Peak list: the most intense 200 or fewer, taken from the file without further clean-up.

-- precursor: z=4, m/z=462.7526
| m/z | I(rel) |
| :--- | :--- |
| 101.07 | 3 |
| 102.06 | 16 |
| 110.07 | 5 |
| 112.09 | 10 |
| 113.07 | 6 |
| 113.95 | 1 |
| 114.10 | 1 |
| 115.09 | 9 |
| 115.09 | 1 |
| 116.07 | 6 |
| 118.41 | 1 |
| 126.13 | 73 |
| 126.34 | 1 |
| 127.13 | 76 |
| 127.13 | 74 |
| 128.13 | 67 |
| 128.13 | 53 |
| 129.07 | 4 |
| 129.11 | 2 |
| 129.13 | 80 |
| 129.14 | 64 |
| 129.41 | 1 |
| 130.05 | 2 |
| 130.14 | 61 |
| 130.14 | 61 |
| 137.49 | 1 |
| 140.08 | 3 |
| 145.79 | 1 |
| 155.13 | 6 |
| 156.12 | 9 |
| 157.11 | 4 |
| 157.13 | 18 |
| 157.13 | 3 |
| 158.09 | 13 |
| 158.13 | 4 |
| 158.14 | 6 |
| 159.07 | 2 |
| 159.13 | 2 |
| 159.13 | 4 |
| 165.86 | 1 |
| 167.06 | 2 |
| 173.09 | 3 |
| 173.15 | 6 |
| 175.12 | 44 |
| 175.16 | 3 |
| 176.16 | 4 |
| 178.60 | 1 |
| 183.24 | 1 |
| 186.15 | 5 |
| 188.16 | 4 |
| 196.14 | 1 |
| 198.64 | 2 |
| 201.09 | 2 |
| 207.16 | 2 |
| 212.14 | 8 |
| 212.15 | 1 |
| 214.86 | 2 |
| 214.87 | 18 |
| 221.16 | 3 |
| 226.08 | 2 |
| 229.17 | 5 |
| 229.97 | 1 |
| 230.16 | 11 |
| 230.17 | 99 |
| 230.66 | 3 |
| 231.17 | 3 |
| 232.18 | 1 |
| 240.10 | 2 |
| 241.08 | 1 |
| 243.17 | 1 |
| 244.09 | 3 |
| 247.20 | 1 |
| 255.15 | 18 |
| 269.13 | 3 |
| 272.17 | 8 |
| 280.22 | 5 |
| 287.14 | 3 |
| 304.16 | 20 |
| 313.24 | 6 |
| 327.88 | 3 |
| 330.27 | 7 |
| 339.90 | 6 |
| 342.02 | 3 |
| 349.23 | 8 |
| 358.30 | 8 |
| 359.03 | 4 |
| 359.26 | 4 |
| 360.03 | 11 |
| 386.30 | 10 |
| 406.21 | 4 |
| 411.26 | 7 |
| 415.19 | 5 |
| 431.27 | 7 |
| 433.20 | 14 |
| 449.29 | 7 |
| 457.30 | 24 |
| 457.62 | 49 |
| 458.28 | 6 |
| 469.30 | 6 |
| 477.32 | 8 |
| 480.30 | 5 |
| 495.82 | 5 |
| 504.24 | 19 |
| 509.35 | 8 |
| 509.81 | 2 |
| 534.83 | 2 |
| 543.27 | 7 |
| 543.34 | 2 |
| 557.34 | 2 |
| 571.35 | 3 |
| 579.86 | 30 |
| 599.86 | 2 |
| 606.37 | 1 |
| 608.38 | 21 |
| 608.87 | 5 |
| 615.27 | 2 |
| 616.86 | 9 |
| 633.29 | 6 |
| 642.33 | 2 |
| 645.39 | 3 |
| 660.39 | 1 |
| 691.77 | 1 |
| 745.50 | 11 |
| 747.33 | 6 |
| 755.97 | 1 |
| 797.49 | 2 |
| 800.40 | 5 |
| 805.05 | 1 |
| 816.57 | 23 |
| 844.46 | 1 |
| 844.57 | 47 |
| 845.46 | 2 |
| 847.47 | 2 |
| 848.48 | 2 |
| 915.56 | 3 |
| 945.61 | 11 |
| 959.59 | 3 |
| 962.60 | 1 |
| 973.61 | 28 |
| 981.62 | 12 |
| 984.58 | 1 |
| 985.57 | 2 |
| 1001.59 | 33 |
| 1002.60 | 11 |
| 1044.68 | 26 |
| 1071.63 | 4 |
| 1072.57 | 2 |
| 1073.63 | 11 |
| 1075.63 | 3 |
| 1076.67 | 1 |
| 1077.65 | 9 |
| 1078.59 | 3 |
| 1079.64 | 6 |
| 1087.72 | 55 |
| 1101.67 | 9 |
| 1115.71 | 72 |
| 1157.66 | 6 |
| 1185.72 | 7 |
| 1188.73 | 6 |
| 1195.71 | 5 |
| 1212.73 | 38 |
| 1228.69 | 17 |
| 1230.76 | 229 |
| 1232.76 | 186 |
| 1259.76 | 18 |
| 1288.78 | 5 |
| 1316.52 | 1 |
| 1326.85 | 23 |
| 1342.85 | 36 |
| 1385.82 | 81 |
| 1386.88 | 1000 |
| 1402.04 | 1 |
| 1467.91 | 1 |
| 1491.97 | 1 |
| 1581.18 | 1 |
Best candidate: K(tmt)EK(tmt)EQNEAEER
Est. probability: 0.60
Close rivals: (tmt)-KEK(tmt)EQNEAEER, 0.25
Localization is not certain.
Protein match: Zinc finger protein 638 (ZNF638, Q14966)
Peak labels, assuming the first: [(101.07, "immonium Q"), (102.06, "immonium E"), (112.09, "immonium R-NH3"), (126.13, "tag reporter"), (127.13, "tag reporter"), (127.13, "tag reporter"), (128.13, "tag reporter"), (128.13, "tag reporter"), (129.11, "immonium R"), (129.13, "tag reporter"), (129.14, "tag reporter"), (130.14, "tag reporter"), (130.14, "tag reporter"), (157.11, "y1-H2O"), (158.09, "y1-NH3"), (175.12, "y1"), (230.17, "intact tag"), (231.17, "intact tag isotope"), (232.18, "intact tag 2nd isotope"), (287.14, "y2-NH3"), (304.16, "y2"), (330.27, "a1"), (415.19, "y3-H2O"), (433.20, "y3"), (469.30, "b2-H2O"), (504.24, "y4"), (615.27, "y5-H2O"), (633.29, "y5"), (747.33, "y6"), (816.57, "a3"), (844.57, "b3"), (945.61, "a4"), (973.61, "b4"), (1101.67, "b5")]

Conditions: The sample was obtained from Homo sapiens. Proteins were subjected to digestion with trypsin. Instrument: Q Exactive HF-X. Note that fragments of known charge are reported as if singly charged.